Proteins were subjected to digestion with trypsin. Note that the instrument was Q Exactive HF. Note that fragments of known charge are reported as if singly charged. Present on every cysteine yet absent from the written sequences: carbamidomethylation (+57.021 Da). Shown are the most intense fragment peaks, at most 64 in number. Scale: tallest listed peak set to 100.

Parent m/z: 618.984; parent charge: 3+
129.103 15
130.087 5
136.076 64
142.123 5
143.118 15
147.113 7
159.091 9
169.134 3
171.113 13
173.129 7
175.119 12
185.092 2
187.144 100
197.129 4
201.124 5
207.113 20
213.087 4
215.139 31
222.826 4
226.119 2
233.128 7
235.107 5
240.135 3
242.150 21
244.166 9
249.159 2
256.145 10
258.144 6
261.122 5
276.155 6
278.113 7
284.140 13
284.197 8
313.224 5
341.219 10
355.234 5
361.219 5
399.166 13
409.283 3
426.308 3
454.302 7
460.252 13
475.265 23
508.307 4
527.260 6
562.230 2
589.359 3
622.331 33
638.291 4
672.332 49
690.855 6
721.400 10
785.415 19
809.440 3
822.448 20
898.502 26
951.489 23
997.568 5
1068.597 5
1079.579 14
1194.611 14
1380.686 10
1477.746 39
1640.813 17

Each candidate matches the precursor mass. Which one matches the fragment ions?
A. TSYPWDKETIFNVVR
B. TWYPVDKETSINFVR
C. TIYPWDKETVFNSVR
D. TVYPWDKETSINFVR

C, peptide TIYPWDKETVFNSVR. b and y ions matched in the spectrum: 1 for A, 1 for B, 13 for C and 2 for D.

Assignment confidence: firm, 99%
Peak labels: 136.076 (imm. Y), 159.091 (imm. W), 173.129 (int(TV-CO)), 175.119 (y1), 187.144 (a2), 197.129 (b2-H2O), 201.124 (int(TV)), 215.139 (b2), 233.128 (int(YP-CO)), 240.135 (int(KE-H2O)), 256.145 (int(PW-CO)), 258.144 (int(KE)), 261.122 (int(YP)), 284.140 (int(PW)), 361.219 (y3), 399.166 (int(PWD)), 475.265 (y4), 527.260 (int(PWDK)), 562.230 (int(YPWD)), 622.331 (y5), 721.400 (y6), 822.448 (y7), 951.489 (y8), 1079.579 (y9), 1194.611 (y10), 1380.686 (b11), 1477.746 (y12), 1640.813 (y13)